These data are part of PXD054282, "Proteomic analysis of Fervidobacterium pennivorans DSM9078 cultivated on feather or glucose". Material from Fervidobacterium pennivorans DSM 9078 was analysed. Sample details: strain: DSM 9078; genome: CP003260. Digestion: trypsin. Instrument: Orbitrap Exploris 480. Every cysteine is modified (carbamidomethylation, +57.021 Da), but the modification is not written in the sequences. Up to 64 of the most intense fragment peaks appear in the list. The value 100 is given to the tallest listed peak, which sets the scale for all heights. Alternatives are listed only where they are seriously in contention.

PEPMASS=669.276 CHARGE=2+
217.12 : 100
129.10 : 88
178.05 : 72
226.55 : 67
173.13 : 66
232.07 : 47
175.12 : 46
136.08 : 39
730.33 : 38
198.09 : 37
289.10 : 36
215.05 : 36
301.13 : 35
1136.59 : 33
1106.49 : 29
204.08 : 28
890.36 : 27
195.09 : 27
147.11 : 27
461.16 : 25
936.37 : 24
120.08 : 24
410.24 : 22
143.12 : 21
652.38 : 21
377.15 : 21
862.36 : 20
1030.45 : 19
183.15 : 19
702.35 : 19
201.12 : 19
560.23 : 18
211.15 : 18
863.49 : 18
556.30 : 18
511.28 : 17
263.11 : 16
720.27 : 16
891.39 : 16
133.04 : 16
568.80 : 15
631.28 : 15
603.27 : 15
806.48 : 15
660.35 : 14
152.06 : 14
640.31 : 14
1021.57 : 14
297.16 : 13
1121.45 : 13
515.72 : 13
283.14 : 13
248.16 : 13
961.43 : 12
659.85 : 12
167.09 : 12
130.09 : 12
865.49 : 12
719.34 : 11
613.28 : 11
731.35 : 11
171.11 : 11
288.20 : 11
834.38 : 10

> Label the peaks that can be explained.
217.12 -> y2 +PT; 377.15 -> y3 +C; 613.28 -> y5 +HV; 936.37 -> y7 +CY; 1106.49 -> y9 +GI; 232.07 -> b2 +AC; 289.10 -> b3 +G; 204.08 -> a2; 461.16 -> internal CYH; 133.04 -> Imm-C(cam); 136.08 -> Imm-Y

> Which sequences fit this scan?
ACGICYHVCPT
Chance of being right: 0.99